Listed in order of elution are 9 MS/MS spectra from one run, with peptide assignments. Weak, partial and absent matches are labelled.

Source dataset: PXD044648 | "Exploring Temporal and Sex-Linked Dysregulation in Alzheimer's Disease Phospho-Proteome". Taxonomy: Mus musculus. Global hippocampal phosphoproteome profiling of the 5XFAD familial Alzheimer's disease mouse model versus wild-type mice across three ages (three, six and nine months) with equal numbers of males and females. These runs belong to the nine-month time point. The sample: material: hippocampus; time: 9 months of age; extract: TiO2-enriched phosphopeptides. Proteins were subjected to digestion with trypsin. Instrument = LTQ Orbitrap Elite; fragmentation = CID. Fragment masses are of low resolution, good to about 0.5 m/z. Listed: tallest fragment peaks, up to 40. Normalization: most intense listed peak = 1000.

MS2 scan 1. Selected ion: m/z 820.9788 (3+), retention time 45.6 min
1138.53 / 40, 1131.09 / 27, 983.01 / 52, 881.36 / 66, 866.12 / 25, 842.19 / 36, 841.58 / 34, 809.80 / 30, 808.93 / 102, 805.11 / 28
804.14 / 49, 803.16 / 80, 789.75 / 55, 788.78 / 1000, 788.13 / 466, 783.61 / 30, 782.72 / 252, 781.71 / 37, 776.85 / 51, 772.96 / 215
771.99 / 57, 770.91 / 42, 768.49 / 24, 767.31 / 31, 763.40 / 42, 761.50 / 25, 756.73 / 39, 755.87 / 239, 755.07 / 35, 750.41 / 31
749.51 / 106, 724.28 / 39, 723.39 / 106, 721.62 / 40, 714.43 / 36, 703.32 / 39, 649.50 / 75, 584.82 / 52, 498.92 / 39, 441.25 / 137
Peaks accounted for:
441.25 y8(2+)
584.82 y11(2+)
649.50 y12(2+)
749.51 y14(2+)
788.78 parent-H3PO4(3+)
866.12 b8-H3PO4
881.36 y8
983.01 y18(2+)
1131.09 y20(2+)
Top hit: AES(ph)ES(ph)DGQAEETADPQSLHSGR
Match probability: 0.90
Modifications: phosphorylation on S3 and phosphorylation on S5
Matched intensity: 39%
Observed mass: 2459.915 Da

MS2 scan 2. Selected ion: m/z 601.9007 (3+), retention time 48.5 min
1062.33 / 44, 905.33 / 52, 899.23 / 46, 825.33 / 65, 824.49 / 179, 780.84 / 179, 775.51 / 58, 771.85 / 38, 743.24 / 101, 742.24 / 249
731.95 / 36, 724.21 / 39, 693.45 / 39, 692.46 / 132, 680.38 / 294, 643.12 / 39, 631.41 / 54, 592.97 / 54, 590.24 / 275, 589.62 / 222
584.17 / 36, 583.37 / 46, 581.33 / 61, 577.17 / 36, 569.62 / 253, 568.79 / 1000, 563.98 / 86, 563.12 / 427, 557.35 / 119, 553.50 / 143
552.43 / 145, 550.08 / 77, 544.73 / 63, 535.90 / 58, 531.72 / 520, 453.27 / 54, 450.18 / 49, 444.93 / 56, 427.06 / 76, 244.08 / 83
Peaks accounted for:
244.08 y2
427.06 b4-H2O
450.18 y7(2+)
453.27 b8(2+)
531.72 y8(2+)
568.79 parent-H3PO4(3+)
581.33 y9(2+)
631.41 y11-H3PO4(2+)
643.12 b6
680.38 y11(2+)
724.21 b7-H2O
731.95 b13-H3PO4(2+)
742.24 b7
743.24 b7 isotope
771.85 b13-H2O(2+)
780.84 b13(2+)
899.23 y7
905.33 b8
1062.33 y8
Top hit: EGEEPTVYS(ph)DDEEPK
Match probability: 0.99
Modifications: phosphorylation on S9
Matched intensity: 54%
Observed mass: 1802.680 Da

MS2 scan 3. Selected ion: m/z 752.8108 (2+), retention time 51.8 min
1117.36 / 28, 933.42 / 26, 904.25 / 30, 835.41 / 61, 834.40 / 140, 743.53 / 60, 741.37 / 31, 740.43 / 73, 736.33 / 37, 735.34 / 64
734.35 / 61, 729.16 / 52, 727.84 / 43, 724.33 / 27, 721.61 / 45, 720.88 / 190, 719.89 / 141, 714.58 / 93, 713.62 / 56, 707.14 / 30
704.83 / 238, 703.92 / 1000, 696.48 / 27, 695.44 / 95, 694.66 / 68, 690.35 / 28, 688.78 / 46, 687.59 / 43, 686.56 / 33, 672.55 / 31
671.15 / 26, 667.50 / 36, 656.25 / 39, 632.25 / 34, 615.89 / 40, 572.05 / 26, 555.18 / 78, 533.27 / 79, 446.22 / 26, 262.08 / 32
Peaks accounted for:
262.08 y2
446.22 y4
533.27 y5
572.05 b5
632.25 y6
671.15 b6
703.92 parent-H3PO4(2+)
834.40 y8
835.41 y8 isotope
933.42 y9
Top hit: S(ph)SDSDVSDVSAISR
Match probability: 0.35
Close rivals: SS(ph)DSDVSDVSAISR (0.30); SSDS(ph)DVSDVSAISR (0.25)
Too few site-determining ions to place the modification firmly.
Observed mass: 1503.607 Da

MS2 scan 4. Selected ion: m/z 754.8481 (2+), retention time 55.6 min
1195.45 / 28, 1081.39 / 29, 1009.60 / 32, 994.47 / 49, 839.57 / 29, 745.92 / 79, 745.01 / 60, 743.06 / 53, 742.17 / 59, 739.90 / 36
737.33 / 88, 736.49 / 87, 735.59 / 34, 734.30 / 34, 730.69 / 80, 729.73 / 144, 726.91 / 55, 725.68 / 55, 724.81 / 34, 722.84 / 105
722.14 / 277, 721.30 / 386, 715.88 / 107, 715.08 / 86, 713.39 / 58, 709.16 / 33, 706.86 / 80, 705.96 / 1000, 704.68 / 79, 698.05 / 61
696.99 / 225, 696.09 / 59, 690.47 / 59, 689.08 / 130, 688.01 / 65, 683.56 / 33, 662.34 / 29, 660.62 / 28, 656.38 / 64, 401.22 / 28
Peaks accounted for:
401.22 y3
656.38 y6
662.34 y15(2+)
705.96 parent-H3PO4(2+)
713.39 y7
745.92 parent-H2O(2+)
839.57 y9-H3PO4
994.47 y10
1081.39 y11
1195.45 y13
Top hit: AGGGAGGSGGS(ph)GPSAILR
Match probability: 0.80
Close rivals: AGGGAGGS(ph)GGSGPSAILR (0.10); AGGGAGGSGGSGPS(ph)AILR (0.05)
Too few site-determining ions to place the modification firmly.
Observed mass: 1507.682 Da

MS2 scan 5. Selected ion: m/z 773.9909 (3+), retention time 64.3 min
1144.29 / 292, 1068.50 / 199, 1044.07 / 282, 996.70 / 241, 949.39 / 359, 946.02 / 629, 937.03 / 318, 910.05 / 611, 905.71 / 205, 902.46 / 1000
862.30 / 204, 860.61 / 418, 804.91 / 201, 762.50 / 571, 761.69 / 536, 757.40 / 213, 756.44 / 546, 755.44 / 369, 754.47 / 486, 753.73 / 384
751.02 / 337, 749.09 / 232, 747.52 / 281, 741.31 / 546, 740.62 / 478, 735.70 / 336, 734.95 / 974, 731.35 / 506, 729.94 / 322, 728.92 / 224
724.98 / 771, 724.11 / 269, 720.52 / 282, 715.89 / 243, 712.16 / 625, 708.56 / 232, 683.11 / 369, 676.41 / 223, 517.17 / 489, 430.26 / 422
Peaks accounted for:
430.26 y4
517.17 y5
712.16 b6
729.94 b13(2+)
731.35 y7
741.31 parent-H3PO4(3+)
761.69 y14(2+)
804.91 y15(2+)
862.30 y8 or y16(2+)
902.46 b16(2+)
937.03 b17-H2O(2+)
946.02 b17(2+)
949.39 y9
1044.07 b19(2+)
1144.29 b10
Top hit: SNS(ph)LDDSTEDVQSMDVSPVSK
Match probability: 0.55
Close rivals: S(ph)NSLDDSTEDVQSMDVSPVSK (0.35)
Too few site-determining ions to place the modification firmly.
Observed mass: 2318.951 Da

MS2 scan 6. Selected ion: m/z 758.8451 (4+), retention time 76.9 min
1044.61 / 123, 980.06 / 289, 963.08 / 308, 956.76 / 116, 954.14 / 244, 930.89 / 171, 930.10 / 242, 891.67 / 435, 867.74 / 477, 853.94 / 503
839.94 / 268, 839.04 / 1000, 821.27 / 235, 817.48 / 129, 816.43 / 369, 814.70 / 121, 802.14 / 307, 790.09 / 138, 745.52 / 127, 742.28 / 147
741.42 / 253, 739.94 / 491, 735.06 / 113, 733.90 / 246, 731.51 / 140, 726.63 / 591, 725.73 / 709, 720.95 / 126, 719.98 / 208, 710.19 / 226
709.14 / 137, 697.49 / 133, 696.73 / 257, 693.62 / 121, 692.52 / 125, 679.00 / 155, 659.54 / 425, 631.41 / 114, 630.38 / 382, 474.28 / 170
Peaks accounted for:
474.28 y4
630.38 y6
631.41 y6 isotope
679.00 y13(2+)
725.73 b13(2+)
739.94 b20(3+)
741.42 y7-H2O
742.28 y7-H2O isotope
790.09 b7 or b15-H3PO4(2+)
816.43 y8
817.48 y8 isotope
839.04 b15(2+)
853.94 b24(3+)
867.74 b16(2+)
891.67 b25(3+)
963.08 b27(3+)
980.06 b18(2+)
1044.61 b19(2+)
Top hit: DSHS(ph)PEGSTATYHLLGPQEEGEGVLDVK
Match probability: 0.30
Close rivals: DSHSPEGS(ph)TATYHLLGPQEEGEGVLDVK (0.25); DSHSPEGST(ph)ATYHLLGPQEEGEGVLDVK (0.10); DSHSPEGSTAT(ph)YHLLGPQEEGEGVLDVK (0.10)
Too few site-determining ions to place the modification firmly.
Observed mass: 3031.351 Da

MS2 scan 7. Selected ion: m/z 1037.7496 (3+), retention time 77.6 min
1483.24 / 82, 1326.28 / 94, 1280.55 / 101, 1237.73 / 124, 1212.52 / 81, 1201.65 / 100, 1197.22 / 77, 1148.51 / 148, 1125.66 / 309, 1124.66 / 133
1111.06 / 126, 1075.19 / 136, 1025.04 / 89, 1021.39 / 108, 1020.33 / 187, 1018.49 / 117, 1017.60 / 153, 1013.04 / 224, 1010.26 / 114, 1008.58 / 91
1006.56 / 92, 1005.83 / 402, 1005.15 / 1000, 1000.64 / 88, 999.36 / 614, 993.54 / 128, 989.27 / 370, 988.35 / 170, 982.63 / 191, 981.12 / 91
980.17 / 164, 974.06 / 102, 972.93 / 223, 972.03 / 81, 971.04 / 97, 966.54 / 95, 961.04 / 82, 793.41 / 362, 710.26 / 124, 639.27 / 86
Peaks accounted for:
639.27 y5
710.26 y6
793.41 y13(2+)
982.63 y16(2+)
1005.15 parent-H3PO4(3+)
1010.26 y8
1020.33 b10
1021.39 b10 isotope
1075.19 y18(2+)
1125.66 y9
1148.51 b11
1197.22 y21(2+)
1201.65 b21(2+)
1212.52 y22-H3PO4(2+)
1326.28 y23(2+)
1483.24 b26(2+)
Top hit: SLFLEQSSAGQYTNSDEEDGY(ph)AS(ph)PEVK
Match probability: 0.35
Close rivals: SLFLEQSSAGQYTNS(ph)DEEDGYAS(ph)PEVK (0.20); SLFLEQSSAGQYT(ph)NSDEEDGYAS(ph)PEVK (0.10); SLFLEQSS(ph)AGQYTNSDEEDGYAS(ph)PEVK (0.05)
Too few site-determining ions to place the modification firmly.
Observed mass: 3110.227 Da

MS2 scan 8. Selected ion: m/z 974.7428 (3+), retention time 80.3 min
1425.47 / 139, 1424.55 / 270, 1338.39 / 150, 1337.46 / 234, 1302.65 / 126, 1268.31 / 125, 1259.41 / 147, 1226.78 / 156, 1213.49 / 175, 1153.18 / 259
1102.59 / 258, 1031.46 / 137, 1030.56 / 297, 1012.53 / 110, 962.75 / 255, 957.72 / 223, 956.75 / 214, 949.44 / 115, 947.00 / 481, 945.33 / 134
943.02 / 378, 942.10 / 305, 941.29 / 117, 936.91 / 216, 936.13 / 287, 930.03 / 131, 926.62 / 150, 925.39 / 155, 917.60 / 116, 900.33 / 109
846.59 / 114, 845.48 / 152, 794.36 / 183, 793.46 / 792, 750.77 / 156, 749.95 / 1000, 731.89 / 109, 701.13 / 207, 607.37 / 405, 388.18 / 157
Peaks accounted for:
388.18 y4
607.37 y11(2+)
749.95 y14(2+)
793.46 y15(2+)
900.33 y8
942.10 parent-H3PO4(3+)
947.00 y18(2+)
1030.56 y19(2+)
1102.59 y21(2+)
1153.18 y22(2+)
1213.49 y11
1226.78 y23(2+)
1268.31 b23(2+)
1302.65 b24-H2O(2+) or y25-H3PO4(2+)
1337.46 b12
1338.39 b12 isotope
1424.55 b13
1425.47 b13 isotope
Top hit: GYSYFTGSS(ph)PPLSPSTPSES(ph)PTFSPGK
Match probability: 0.35
Close rivals: GYSYFT(ph)GSSPPLSPSTPSES(ph)PTFSPGK (0.10); GYSYFTGSS(ph)PPLSPSTPSESPTFS(ph)PGK (0.10); GYS(ph)YFTGSSPPLSPSTPSES(ph)PTFSPGK (0.05)
Too few site-determining ions to place the modification firmly.
Observed mass: 2921.207 Da

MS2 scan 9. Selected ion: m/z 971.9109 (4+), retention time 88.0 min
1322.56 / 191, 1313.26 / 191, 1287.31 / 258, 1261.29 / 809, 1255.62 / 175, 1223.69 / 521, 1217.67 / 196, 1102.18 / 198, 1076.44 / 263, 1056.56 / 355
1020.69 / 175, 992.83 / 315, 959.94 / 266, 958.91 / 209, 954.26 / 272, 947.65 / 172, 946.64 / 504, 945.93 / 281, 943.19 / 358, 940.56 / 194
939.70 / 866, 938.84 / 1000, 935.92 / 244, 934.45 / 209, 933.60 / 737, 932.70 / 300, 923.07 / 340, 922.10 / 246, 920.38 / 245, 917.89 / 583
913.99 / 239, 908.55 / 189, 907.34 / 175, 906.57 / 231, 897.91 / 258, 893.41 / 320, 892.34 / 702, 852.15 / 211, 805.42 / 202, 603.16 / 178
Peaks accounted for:
603.16 b6-H3PO4
805.42 y7
906.57 y8
1020.69 y9
1313.26 b12
Top hit: S(ph)MSEDAGPQESNPSADDFTSESTSDVLNTSLETVTR
Match probability: 0.10
Close rivals: SMSEDAGPQESNPSADDFTSESTS(ph)DVLNTSLETVTR (0.10); SMSEDAGPQESNPSADDFTSES(ph)TSDVLNTSLETVTR (0.10); SMS(ph)EDAGPQESNPSADDFTSESTSDVLNTSLETVTR (0.05)
Too few site-determining ions to place the modification firmly.
Observed mass: 3883.614 Da